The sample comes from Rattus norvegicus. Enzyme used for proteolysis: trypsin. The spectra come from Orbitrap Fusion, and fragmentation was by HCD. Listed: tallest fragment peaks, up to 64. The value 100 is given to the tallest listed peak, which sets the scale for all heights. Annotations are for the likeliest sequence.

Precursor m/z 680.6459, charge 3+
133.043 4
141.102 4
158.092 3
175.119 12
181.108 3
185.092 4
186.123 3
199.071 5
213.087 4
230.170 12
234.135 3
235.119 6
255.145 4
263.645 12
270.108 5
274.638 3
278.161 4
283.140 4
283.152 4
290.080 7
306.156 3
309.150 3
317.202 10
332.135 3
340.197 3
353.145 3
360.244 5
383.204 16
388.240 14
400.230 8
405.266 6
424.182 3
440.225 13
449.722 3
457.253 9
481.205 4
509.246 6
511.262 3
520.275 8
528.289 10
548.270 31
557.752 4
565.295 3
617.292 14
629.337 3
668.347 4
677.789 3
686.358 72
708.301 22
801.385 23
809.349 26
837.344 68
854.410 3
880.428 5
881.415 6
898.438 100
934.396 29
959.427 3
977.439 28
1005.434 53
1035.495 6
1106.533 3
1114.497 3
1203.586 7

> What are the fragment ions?
y1 175.119
y4 400.230
y5 457.253
y6 528.289
y7 629.337
y8 686.358
y9 801.385
y10 898.438
y10++ 449.722
y11 1035.495
y12 1106.533
y13 1203.586
b1 317.202
b2 388.240
b3 548.270
b4 708.301
b5 837.344
b6 934.396
b7 1005.434
b10++ 677.789
y1-NH3 158.092
y4-NH3 383.204
y5-NH3 440.225
y6-NH3 511.262
y8-H2O 668.347
y10-H2O 880.428
y10-NH3 881.415
y11-H2O++ 509.246
a2 360.244
a3 520.275
a5 809.349
a7 977.439
PD-CO internal 185.092
PD internal 213.087
HP internal 235.119
PDG internal 270.108
AGPG internal 283.140
C[+57.0215]E internal 290.080
PAH internal 306.156
immonium C(cam) 133.043
whole tag 230.170

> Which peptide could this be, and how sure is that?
{"[+229.1629]-SAC[+57.0215]C[+57.0215]EPAHPDGTAGPGAR": "almost certain, 99%"}

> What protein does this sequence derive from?
Taperin (Tprn, Q5XHX2), residues 208 to 225.

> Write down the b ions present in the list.
b1, b2, b3, b4, b5, b6, b7 and b10.

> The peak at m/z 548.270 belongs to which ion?
The peak at m/z 548.270 belongs to b3, i.e. the first 3 residues (SAC), charge 1+.

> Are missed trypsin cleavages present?
Count: 0.